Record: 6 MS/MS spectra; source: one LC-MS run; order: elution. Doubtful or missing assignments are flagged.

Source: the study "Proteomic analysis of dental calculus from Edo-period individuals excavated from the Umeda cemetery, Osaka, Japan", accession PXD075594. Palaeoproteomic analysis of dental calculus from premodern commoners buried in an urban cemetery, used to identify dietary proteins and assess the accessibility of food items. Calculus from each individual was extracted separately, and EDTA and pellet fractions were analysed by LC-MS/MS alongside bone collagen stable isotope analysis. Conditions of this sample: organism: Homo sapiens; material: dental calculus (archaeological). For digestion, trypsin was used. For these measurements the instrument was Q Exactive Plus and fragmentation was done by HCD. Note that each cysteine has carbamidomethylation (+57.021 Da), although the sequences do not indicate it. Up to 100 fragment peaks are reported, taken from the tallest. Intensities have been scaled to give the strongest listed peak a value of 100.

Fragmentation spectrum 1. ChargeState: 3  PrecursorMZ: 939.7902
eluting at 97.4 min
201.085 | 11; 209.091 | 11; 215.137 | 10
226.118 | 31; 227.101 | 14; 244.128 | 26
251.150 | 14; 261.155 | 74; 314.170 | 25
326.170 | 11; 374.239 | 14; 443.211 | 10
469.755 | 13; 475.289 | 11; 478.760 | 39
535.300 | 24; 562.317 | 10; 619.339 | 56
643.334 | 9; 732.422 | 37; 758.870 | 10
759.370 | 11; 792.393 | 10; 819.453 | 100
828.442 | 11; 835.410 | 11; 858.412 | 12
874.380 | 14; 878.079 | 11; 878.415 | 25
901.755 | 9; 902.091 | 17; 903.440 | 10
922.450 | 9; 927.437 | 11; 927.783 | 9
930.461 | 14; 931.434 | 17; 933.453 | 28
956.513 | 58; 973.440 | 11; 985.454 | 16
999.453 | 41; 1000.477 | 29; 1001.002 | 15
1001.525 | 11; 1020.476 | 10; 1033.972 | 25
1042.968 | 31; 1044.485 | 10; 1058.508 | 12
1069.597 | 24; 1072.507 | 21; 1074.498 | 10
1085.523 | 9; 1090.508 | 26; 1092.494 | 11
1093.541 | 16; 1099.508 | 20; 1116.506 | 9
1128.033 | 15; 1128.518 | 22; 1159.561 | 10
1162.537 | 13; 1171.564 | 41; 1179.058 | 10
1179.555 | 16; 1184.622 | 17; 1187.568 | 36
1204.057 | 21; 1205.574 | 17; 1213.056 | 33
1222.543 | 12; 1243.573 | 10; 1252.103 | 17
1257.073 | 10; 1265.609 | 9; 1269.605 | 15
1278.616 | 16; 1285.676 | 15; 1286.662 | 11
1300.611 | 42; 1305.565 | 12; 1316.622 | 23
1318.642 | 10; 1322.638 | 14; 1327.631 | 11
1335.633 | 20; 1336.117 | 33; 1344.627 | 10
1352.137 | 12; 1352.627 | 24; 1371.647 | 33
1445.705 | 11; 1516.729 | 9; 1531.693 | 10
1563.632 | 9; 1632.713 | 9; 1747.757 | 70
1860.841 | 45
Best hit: LAEQ(deam)GMADRVVEACTDLHSIGSTLNK as its M+1 isotope
Est. probability: 0.90
Intensity explained: 72%
Residues the ladder does not order: G5-M6, A7-R9
Annotation: y(8) 819.453; y(2) 261.155; b(16) 1747.757; y(9) 956.513; y(6) 619.339; b(17) 1860.841; b(12) 1300.611; b(11) 1171.564; b(18)^2 999.453; y(9)^2 478.760; y(7) 732.422; y(22)^2 1187.568; b(23)-H2O^2 1213.056; b(13) 1371.647; b(19)^2 1042.968; precursor-H2O^3 933.453; b(20)-H2O^2 1090.508; y(2)-NH3 244.128; b(19)-H2O^2 1033.972; b(3) 314.170; y(24)^3 iso1 878.415; y(10)^2 535.300; y(10) 1069.597; y(24)^2 1316.622; b(10) 1072.507; b(20)^2 1099.508; b(25)^2 1335.633; y(11) 1184.622; y(23)^2 1252.103; y(25)^3 iso1 902.091; y(20)^2 1093.541; b(24)^2 1278.616; y(22)-NH3^2 iso1 1179.555; b(21)^2 1128.033; y(12) 1285.676; b(24)-H2O^2 1269.605; int. LH 251.150; y(3) 374.239; b(16)^2 874.380; b(22)-H2O^2 1162.537; y(9)-H2O^2 469.755; y(25)^2 1352.137; y(24)^3 878.079; y(14)^2 iso1 759.370; y(4) 475.289; b(9) 973.440; int. AE 201.085; y(13) 1445.705; y(23)-NH3^2 1243.573; y(5) 562.317; b(4) 443.211; y(14)^2 758.870; int. TL 215.137; b(14) 1531.693; y(22)-NH3^2 1179.058; y(12)^2 643.334; y(17)^2 922.450; b(15) 1632.713; y(25)^3 901.755; y(14) 1516.729

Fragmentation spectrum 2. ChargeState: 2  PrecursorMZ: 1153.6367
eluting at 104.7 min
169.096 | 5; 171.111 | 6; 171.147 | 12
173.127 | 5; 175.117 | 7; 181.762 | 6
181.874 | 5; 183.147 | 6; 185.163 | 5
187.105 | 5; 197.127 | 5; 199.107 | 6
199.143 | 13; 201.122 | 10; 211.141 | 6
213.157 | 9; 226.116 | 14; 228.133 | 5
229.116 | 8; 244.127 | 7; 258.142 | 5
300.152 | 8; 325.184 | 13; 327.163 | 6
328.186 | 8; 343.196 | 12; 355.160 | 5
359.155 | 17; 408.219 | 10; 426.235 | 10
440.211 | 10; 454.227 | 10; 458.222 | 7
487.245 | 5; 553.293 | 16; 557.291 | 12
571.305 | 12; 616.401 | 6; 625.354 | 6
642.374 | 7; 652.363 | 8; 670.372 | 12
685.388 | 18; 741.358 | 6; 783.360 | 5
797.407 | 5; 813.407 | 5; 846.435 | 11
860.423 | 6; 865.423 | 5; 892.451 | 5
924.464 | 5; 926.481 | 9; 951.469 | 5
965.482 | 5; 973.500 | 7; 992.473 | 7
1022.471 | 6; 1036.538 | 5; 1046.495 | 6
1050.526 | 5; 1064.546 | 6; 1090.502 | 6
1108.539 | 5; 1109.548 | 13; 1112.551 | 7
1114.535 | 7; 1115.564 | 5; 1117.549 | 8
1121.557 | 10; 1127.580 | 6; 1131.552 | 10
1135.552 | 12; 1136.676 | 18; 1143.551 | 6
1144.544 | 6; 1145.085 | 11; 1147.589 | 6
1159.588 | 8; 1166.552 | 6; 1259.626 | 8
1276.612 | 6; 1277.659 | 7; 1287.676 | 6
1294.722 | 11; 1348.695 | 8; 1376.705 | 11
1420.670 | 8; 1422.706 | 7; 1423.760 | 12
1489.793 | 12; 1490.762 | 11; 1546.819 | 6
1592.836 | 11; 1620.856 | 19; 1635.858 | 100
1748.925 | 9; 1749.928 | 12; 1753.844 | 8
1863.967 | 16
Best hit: VVGSVDLPDEGTPRVVPAGTVLGA as its M+1 isotope
Est. probability: 0.90
Intensity explained: 42%
Residues the ladder does not order: G3-S4, P8-D9, G11-T12, P13-R14, P17-A24
Annotation: y(17) 1635.858; b(16) 1620.856; y(12) 1136.676; y(8) 685.388; int. GSVD 359.155; y(19) 1863.967; int. PAG 226.116; b(4)-H2O 325.184; b(2) 199.143; y(15) 1423.760; a(2) 171.147; b(4) 343.196; y(18) iso1 1749.928; b(7) 670.372; b(6) 557.291; y(14) 1294.722; y(18) 1748.925; b(7)-H2O 652.363; int. VDL 328.186; int. VGS 244.127; a(7) 642.374; b(14) 1422.706; y(20)-NH3^2 973.500; int. PAGT 327.163; b(11)-H2O 1050.526; b(20)-NH3^2 965.482; int. GTV 258.142

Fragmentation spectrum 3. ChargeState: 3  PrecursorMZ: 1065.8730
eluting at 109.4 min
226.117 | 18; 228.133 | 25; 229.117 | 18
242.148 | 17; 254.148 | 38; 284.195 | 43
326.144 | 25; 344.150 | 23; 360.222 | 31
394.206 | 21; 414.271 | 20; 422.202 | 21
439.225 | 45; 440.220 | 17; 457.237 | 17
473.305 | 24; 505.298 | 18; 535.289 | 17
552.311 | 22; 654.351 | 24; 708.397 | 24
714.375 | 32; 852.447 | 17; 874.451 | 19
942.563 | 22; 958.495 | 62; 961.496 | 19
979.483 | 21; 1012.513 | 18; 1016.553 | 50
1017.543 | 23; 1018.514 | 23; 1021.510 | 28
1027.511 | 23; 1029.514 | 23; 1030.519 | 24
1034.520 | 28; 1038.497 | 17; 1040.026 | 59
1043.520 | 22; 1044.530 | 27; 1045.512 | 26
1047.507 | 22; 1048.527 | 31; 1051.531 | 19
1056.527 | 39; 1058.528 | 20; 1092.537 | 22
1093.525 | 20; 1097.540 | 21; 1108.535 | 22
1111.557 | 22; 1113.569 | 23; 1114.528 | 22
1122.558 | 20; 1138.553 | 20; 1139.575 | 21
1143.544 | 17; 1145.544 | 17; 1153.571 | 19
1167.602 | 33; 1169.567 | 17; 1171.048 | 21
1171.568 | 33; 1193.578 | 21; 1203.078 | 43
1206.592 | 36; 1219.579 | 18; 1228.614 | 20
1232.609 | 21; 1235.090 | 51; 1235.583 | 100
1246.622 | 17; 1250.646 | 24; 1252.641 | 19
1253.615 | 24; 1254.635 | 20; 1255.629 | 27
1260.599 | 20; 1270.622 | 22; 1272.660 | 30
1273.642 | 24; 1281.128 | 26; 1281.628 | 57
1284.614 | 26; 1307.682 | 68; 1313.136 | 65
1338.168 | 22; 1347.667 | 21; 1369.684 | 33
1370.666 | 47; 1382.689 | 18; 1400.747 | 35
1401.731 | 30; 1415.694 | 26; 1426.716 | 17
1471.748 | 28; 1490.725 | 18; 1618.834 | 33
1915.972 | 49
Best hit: GQGTIIGVGAM(ox)DYPAEFAGASQDRLAELGVGK as its M+1 isotope
Est. probability: 0.90
Intensity explained: 38%
Residues the ladder does not order: G1-T4, P14-A15, F17-A18, G19-D23, R24-E27, G29-K32
Annotation: y(24)^2 iso1 1235.583; y(26)^2 1313.136; y(19)^2 958.495; y(20)^2 1040.026; y(26)-CH4SO^2 iso1 1281.628; y(24)^2 1235.090; y(19) 1915.972; b(5)-H2O 439.225; y(24)-CH4SO^2 1203.078; int. IIG 284.195; y(23)^2 1206.592; y(14) 1400.747; y(27)^2 1369.684; y(16) 1618.834; y(4) 360.222; y(26)-CH4SO^2 1281.128; y(25)^2 1284.614; int. VGA 228.133; b(4)-H2O 326.144; y(5) 473.305; b(8)-H2O 708.397; b(4) 344.150; b(6)-H2O 552.311; y(9) 942.563; y(22)^2 1171.048; y(21)^2 1097.540; y(17)^2 874.451; b(5) 457.237; b(5)-NH3 440.220

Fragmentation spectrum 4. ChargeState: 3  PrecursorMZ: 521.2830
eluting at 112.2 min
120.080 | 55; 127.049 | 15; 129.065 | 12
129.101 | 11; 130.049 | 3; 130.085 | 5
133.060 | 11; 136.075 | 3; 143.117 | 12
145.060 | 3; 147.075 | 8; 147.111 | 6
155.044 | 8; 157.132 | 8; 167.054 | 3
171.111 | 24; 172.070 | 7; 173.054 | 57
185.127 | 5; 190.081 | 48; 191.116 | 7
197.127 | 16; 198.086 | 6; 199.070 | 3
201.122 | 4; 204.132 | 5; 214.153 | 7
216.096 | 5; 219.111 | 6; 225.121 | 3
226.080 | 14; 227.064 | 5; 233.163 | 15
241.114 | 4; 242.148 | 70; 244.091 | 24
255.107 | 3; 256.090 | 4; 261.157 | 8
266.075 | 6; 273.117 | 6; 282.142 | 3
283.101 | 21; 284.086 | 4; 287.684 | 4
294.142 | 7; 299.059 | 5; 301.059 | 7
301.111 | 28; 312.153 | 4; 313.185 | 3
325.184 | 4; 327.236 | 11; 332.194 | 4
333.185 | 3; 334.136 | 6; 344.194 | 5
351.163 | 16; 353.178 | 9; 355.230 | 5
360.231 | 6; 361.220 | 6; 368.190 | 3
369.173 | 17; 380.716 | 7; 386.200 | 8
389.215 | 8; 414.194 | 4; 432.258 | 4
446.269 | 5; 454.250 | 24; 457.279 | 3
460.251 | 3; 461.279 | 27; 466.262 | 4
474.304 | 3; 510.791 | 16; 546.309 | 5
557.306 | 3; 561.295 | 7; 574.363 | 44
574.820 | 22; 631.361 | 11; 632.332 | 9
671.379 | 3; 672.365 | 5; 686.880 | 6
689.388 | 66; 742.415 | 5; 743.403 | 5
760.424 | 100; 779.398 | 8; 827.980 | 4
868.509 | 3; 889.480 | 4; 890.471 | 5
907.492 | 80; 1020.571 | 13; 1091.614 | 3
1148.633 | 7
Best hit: GN(deam)QLGALFADITRGK
Est. probability: 0.65
Also possible: GNQ(deam)LGALFADITRGK 0.35
The site of the modification is ambiguous.
Annotation for the first candidate: y(7) 760.424; y(8) 907.492; int. QL 242.148; y(6) 689.388; b(2) 173.054; imm F 120.080; y(5) 574.363; b(3) 301.111; y(4) 461.279; y(8)^2 454.250; int. N(deam)Q 244.091; int. LG 171.111; y(11)^2 574.820; b(3)-H2O 283.101; y(9)^2 510.791; int. LF-CO 233.163; y(9) 1020.571; int. GA 129.065; int. LG-CO 143.117; y(12)^2 631.361; y(1)-H2O 129.101; int. GALF 389.215; int. LF 261.157; a(4) 386.200; int. AL-CO 157.132; b(2)-H2O 155.044; y(11) 1148.633; y(7)^2 380.716; int. FA-CO 191.116; int. QL-CO 214.153; a(3) 273.117; y(1) 147.111; y(3) 360.231; int. FA 219.111; y(13)-NH3^2 686.880; int. FAD 334.136; y(1)-NH3 130.085; y(10)^2 546.309; int. N(deam)Q-CO 216.096; y(2) 204.132; y(7)-NH3 743.403; y(6)-NH3 672.365; y(7)-H2O 742.415; int. LGAL 355.230; int. AL 185.127; y(8)-NH3 890.471; y(8)-H2O 889.480; y(5)^2 287.684; b(3)-NH3 284.086; int. ALF 332.194; b(4) 414.194; y(6)-H2O 671.379; a(2) 145.060; y(10) 1091.614

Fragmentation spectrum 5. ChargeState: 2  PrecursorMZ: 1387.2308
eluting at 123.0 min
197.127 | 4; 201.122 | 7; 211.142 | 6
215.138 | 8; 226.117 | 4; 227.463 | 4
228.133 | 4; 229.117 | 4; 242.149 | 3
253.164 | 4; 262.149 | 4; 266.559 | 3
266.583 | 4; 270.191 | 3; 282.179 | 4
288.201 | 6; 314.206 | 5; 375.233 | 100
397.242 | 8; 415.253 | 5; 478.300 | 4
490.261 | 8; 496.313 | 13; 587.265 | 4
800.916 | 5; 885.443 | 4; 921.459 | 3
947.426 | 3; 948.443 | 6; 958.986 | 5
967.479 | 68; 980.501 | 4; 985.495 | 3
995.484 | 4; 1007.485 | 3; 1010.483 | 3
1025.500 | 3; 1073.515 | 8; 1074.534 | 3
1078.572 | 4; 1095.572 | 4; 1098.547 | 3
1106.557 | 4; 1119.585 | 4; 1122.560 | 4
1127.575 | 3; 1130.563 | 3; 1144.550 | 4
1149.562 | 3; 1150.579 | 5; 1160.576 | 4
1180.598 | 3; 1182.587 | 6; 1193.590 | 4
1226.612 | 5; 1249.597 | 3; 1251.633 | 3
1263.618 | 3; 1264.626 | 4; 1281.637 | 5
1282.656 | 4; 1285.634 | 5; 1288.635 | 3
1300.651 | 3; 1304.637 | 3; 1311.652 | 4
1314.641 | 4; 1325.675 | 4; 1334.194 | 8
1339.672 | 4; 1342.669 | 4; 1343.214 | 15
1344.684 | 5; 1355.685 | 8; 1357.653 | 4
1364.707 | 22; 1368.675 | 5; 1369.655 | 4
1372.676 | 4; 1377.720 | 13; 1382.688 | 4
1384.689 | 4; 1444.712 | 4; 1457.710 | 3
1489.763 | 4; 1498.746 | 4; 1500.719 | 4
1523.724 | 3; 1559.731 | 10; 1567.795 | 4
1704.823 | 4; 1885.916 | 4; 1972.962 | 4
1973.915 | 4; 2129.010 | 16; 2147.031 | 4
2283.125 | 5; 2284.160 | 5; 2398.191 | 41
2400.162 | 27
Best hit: TIVTVIPDFGERYVSTVLYEDIRS as its M+1 isotope
Est. probability: 0.99
Intensity explained: 51%
Residues the ladder does not order: T1-I2, V5-I6, P7-D8, F9-E11, Y13-V14, T16-E20
Annotation: y(3) 375.233; y(16)^2 967.479; b(21) 2398.191; y(18)-NH3 2129.010; b(5)-H2O 496.313; precursor-H2O^2 1377.720; y(4) 490.261; y(18)^2 1073.515; b(4)-H2O 397.242; b(2) 215.138; b(23)^2 1334.194; int. VT 201.122; int. IP 211.142; y(10) 1182.587; y(13)^2 800.916; b(4) 415.253; b(3) 314.206; y(12) 1444.712; b(2)-H2O 197.127; y(2) 262.149; y(15)-NH3^2 885.443; y(11)-NH3 1264.626; b(23)-NH3^2 1325.675; int. DI 229.117; y(9) 1095.572; int. IR 270.191

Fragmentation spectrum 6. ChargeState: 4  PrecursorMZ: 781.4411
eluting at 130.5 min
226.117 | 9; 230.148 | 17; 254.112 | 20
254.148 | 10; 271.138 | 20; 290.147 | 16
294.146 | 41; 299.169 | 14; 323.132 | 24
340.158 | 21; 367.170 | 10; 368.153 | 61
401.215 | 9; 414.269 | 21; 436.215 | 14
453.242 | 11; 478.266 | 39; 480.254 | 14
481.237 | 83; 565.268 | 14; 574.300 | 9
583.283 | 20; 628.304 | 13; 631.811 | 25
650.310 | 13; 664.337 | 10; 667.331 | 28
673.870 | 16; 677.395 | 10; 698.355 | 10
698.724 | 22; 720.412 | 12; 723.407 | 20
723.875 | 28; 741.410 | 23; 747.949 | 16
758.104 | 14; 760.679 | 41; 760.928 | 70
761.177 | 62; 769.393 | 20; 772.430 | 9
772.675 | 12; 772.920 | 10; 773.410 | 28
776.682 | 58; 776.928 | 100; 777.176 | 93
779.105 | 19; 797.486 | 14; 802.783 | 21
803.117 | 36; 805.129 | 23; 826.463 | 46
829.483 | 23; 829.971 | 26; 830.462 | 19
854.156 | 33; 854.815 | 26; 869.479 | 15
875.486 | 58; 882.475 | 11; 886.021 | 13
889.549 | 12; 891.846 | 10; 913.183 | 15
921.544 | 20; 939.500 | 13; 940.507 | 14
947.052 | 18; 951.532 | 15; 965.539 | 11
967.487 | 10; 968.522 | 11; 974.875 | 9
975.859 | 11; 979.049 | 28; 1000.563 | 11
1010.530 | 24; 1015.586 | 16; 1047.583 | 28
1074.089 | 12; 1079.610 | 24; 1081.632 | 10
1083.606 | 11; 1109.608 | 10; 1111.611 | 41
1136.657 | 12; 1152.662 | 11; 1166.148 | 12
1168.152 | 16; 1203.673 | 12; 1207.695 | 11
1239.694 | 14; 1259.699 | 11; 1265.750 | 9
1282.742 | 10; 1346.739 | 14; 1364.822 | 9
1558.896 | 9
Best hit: QAANLFAALGAHDALVLVSGALRVLGDALM(ox)K as its M+1 isotope
Est. probability: 0.90
Intensity explained: 67%
Residues the ladder does not order: Q1-A2, G10-A11, G20-L25, G26-D27, A28-L29, M30-K31
Annotation: precursor-NH3^4 776.928; precursor-NH3^4 iso1 777.176; b(5)-NH3 481.237; b(4)-NH3 368.153; precursor-H2O^4 776.682; y(26)^3 875.486; y(25)^3 826.463; y(22)^2 1111.611; y(2) 294.146; y(4) 478.266; y(24)^3 iso1 803.117; y(19)^2 979.049; b(15)-H2O^2 723.875; b(16)-H2O^2 773.410; b(14)-H2O^2 667.331; y(20)^2 1047.583; b(13)-H2O^2 631.811; y(22)-CH4SO^2 1079.610; b(11)-H2O 1010.530; y(22)^3 741.410; y(16)^2 829.483; y(20)^3 698.724; y(24)^3 802.783; y(4)-CH4SO 414.269; y(18)^2 921.544; b(8)-H2O 769.393; b(3)-NH3 254.112; b(3) 271.138; y(14)^2 723.407; y(23)^3 779.105; y(19)-CH4SO^2 947.052; y(2)-CH4SO 230.148; y(13)^2 673.870; y(23)^2 1168.152; y(20)-CH4SO^2 1015.586; int. FAA 290.147; y(27)^3 913.183; y(13) 1346.739; y(16)-CH4SO^2 797.486; b(10)-H2O iso1 940.507; int. ANL 299.169; b(5)-H2O 480.254; y(6) 650.310; b(10)-H2O 939.500; y(17)^2 886.021; b(6)-NH3 628.304; y(24)^2 1203.673; y(21)-H2O^2 1074.089; y(12) 1259.699; y(9)-H2O 1000.563; b(9)-H2O 882.475; b(7)-H2O 698.355; y(13)-CH4SO 1282.742; b(4)-H2O 367.170; y(29)^3 974.875; y(15) 1558.896; b(12)-H2O^2 574.300